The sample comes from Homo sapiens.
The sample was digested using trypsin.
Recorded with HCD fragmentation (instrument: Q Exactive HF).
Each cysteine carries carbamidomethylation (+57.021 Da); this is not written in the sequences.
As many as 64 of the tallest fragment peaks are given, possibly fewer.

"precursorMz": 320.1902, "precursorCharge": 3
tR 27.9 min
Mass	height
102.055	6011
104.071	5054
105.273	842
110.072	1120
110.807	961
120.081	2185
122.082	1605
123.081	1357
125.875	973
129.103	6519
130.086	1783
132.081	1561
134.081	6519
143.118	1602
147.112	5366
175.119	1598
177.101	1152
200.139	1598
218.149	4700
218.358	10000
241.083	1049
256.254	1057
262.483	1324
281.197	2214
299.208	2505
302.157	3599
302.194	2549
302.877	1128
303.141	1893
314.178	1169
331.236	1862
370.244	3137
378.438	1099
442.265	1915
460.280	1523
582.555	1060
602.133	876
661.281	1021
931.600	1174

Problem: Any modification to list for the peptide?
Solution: No.

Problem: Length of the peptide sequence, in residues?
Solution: Residue count: 9.

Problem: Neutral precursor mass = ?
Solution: 957.549 Da, from (m/z − 1.00728) × 3.

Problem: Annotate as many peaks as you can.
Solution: 147.112 -> y1 +K | 218.149 -> y2 +A | 331.236 -> y3 +L | 460.280 -> y4 +E | 200.139 -> b2 +KA | 299.208 -> b3 +V | 370.244 -> b4 +A | 129.103 -> y1-H2O | 130.086 -> y1-NH3 | 442.265 -> y4-H2O | 281.197 -> b3-H2O | 102.055 -> immonium E

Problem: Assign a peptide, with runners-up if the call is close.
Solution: KAVAEELAK
Probability: 0.99
Could also be: nothing close

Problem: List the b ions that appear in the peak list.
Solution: b2, b3 and b4.

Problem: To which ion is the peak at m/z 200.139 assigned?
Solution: At m/z 200.139 the ion is b2, which denotes the first 2 residues (KA), charge 1+.

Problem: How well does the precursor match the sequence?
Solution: The calculated m/z comes out at 320.1904, for an error of -0.8 ppm.